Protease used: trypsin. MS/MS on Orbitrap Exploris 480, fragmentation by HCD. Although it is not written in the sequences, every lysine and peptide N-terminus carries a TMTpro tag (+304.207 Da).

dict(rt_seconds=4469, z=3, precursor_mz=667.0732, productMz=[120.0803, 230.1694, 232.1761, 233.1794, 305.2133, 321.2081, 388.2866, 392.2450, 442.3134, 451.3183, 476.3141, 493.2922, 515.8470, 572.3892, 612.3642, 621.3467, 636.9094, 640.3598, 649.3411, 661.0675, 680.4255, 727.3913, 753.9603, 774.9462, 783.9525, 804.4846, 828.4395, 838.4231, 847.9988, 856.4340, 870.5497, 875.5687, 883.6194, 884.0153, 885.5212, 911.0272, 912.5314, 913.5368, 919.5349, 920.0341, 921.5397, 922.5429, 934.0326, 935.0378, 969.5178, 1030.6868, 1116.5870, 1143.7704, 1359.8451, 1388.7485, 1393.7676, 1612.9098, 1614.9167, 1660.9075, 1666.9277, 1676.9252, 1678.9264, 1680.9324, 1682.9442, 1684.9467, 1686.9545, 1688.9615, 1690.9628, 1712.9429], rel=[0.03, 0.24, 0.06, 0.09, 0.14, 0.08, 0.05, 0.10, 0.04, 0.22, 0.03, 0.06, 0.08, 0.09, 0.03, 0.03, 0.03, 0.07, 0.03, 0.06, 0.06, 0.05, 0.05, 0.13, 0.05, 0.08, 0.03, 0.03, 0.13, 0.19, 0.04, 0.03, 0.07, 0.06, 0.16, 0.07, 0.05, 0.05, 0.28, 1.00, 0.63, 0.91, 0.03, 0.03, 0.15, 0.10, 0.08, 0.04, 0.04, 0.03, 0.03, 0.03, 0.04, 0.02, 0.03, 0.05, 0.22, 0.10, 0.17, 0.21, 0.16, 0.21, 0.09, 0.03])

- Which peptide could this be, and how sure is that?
  STFSEIFKK, confident

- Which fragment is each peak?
  y1: 451.3183
y2: 883.6194
y2^2+: 442.3134
y3: 1030.6868
y3^2+: 515.8470
y4: 1143.7704
y4^2+: 572.3892
y5^2+: 636.9094
y6: 1359.8451
y6^2+: 680.4255
y7^2+: 753.9603
y8^2+: 804.4846
b1: 392.2450
b2: 493.2922
b3: 640.3598
b4: 727.3913
b5: 856.4340
b6: 969.5178
b7: 1116.5870
b8^2+: 774.9462
b5-H2O: 838.4231
a3: 612.3642
a5: 828.4395
prec-H2O^3+: 661.0675
Imm-F: 120.0803
cleaved tag: 305.2133

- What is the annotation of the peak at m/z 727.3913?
  The annotation at m/z 727.3913 is b4, which stands for the first 4 residues (STFS), charge 1+.